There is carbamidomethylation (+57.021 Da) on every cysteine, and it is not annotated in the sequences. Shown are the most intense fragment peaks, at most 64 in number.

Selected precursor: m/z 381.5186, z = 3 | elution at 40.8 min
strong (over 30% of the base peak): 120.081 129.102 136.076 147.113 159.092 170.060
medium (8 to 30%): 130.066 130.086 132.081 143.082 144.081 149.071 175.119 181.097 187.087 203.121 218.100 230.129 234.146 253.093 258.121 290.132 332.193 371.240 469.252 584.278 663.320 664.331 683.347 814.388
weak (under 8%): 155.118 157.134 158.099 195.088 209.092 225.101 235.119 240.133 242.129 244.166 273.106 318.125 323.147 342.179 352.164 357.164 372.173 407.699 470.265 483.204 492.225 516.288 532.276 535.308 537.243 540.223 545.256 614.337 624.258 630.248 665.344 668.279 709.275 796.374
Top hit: AAWMVDHGQK (very strong)
Modified residues: none
Theoretical neutral mass: 1141.5339 Da
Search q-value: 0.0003
Measured neutral mass: 1141.534 Da
Order not shown by the fragments: G8-Q9
Annotation:
- 147.113: y1
- 332.193: y3
- 469.252: y4
- 584.278: y5
- 683.347: y6
- 342.179: y6++
- 814.388: y7
- 407.699: y7++
- 143.082: b2
- 129.102: y1-H2O
- 130.086: y1-NH3
- 796.374: y7-H2O
- 492.225: y8-NH3++
- 323.147: internal HGQ
- 352.164: internal VDH
- 483.204: internal MVDH
- 159.092: imm. W

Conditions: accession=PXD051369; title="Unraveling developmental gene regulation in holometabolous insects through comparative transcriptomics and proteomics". The sample analysed here came from Bombyx mori. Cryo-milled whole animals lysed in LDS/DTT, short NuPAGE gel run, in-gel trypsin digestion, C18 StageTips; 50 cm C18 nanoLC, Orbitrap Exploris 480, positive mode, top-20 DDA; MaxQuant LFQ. Sample conditions: material: whole animal; time: egg, freshly laid (white); stage: egg. For digestion, trypsin was used. Precursors were fragmented using HCD; instrument: Orbitrap Exploris 480.